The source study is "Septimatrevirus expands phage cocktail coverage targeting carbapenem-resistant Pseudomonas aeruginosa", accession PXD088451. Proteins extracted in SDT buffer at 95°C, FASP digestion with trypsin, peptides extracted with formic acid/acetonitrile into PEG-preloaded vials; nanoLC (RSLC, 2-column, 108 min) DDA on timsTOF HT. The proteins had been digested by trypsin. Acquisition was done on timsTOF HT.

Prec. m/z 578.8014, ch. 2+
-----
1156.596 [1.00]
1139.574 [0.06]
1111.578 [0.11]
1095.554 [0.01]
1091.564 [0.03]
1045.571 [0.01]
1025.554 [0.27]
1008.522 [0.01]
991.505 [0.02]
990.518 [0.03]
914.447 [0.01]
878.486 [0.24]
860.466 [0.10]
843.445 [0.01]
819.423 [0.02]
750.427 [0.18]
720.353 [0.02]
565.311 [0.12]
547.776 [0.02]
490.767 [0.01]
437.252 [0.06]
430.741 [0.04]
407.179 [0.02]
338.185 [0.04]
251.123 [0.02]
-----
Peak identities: 338.185 -> y2 +YR, 437.252 -> y3 +V, 565.311 -> y4 +Q, 750.427 -> y5 +K(cam), 878.486 -> y6 +Q, 1025.554 -> y7 +F, 407.179 -> b3 +MFQ, 720.353 -> b5 +K(cam)Q, 819.423 -> b6 +V, 1008.522 -> y7-17, 251.123 -> a2, 1156.596 -> prec
Potential peptides:
* MFQK(cam)QVYR, fairly confident
Modified residues: carbamidomethylation on K4
Calculated monoisotopic mass: 1155.5859 Da
Error: +2.0 ppm
Intensity explained: 81%
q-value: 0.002
Order taken from the database: Y7-R8